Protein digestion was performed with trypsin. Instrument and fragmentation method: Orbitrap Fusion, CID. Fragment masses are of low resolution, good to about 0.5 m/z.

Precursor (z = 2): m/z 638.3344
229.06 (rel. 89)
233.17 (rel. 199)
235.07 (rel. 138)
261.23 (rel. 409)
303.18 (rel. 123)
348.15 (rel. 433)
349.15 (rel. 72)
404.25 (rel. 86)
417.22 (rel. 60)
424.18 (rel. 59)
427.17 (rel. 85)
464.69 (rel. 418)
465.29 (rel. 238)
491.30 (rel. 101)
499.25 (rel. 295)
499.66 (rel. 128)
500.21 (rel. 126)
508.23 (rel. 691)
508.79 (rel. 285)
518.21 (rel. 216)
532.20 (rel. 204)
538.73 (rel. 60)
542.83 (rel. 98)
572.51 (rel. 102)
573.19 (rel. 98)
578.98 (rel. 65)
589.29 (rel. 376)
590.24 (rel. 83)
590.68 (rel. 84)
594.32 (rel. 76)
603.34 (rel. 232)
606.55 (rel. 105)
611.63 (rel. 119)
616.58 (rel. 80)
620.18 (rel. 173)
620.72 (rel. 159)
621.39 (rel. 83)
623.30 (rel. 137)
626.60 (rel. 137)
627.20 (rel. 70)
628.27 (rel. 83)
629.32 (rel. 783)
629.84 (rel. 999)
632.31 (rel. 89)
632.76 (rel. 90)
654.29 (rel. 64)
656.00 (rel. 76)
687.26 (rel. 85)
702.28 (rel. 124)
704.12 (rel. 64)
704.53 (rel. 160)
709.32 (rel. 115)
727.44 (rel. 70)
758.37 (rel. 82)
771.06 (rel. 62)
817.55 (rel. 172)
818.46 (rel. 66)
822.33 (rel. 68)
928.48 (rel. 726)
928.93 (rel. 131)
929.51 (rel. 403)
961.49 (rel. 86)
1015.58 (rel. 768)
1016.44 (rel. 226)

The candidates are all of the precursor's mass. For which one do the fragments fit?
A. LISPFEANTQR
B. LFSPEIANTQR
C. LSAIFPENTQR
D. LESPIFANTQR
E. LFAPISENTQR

B fits best.

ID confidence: 0.99
Interpreted peaks: {"a2+": 233.17, "b2+": 261.23, "y2+": 303.18, "b3+": 348.15, "y3+": 404.25, "a4+": 417.22, "b4-H2O+": 427.17, "y8++": 464.69, "y9++": 508.23, "y4+": 518.21, "y5+": 589.29, "y5+ isotope": 590.24, "p-H2O++": 629.32, "b6+": 687.26, "y6+": 702.28, "b7+": 758.37, "y8+": 928.48, "y9+": 1015.58, "y9+ isotope": 1016.44}